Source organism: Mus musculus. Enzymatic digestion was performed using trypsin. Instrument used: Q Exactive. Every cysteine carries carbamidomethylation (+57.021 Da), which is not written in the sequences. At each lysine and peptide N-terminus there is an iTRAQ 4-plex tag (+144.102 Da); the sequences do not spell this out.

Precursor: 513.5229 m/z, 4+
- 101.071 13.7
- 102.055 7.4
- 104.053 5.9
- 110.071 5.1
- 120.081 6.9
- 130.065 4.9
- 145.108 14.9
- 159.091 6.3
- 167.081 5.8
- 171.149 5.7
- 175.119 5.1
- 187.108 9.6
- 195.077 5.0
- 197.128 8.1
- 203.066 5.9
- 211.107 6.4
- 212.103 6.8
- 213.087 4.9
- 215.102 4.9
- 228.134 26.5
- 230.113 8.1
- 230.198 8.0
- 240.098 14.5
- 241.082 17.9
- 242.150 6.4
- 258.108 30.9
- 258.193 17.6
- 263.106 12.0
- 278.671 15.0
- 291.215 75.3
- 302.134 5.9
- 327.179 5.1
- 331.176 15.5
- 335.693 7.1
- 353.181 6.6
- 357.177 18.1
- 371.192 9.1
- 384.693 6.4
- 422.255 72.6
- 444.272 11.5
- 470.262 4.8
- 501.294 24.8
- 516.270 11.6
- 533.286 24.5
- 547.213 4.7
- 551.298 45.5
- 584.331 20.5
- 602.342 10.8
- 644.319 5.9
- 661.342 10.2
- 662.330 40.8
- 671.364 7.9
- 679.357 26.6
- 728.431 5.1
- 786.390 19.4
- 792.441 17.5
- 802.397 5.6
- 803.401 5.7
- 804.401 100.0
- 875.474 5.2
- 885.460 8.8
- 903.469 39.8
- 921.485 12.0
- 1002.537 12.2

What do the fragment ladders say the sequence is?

The neutral mass calculated from the precursor m/z 513.5229 and charge 4+ is 2050.062 Da.

y series (read from the C-terminus; start 19.018, water plus a proton):
y1 291.215: +272.197 = K(+144.10)
y2 422.255: +131.040 = M
y3 551.298: +129.043 = E
y4 679.357: +128.059 = Q
y5 792.441: +113.084 = L/I
y6 921.485: +129.044 = E
Whole peptide (MH+) minus the last y ion: 1129.58 = residues not identified by this step

The b ions, taken from the N-terminus, build up from a proton (1.007):
b1 258.193: +257.186 = L/I with the terminal +144.10
b2 444.272: +186.079 = W
b3 501.294: +57.022 = G
b4 602.342: +101.048 = T
b6 804.401: +202.059 = a gap (could be A + M, or D + S, in either order)
b7 903.469: +99.068 = V
b8 1002.537: +99.068 = V

The complement of y 921.485 lies 128.06 from b 1002.537: Q

The steps fix LWGT(202.059 Da)VVQELQEMK, where a mass stands for residues that they leave open. I and L are not distinguished.

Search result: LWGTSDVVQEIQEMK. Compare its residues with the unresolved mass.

SD weighs 202.059, for the gap of 202.059.
The whole peptide comes to 2050.065 Da, against 2050.062 measured.

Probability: 0.99
What each peak is: 101.07 imm(Q), 102.06 imm(E), 104.05 imm(M), 145.11 cleaved tag, 159.09 imm(W), 187.11 int. DV-28, 203.07 int. SD, 215.10 int. DV, 228.13 int. VQ, 230.11 int. QE-28, 230.20 a1, 240.10 int. QE-18, 242.15 int. IQ, 258.11 int. QE, 258.19 b1, 291.22 y1, 302.13 int. SDV, 331.18 y4-18^2, 353.18 int. QEI-18, 357.18 int. VQE, 371.19 int. QEI, 422.26 y2, 444.27 b2, 470.26 int. VQEI, 501.29 b3, 516.27 y7-18^2, 533.29 y3-18, 551.30 y3, 584.33 b4-18, 602.34 b4, 661.34 y4-18, 662.33 y4-17, 671.36 b5-18, 679.36 y4, 786.39 b6-18, 792.44 y5, 804.40 b6, 875.47 a7, 885.46 b7-18, 903.47 b7, 921.49 y6, 1002.54 b8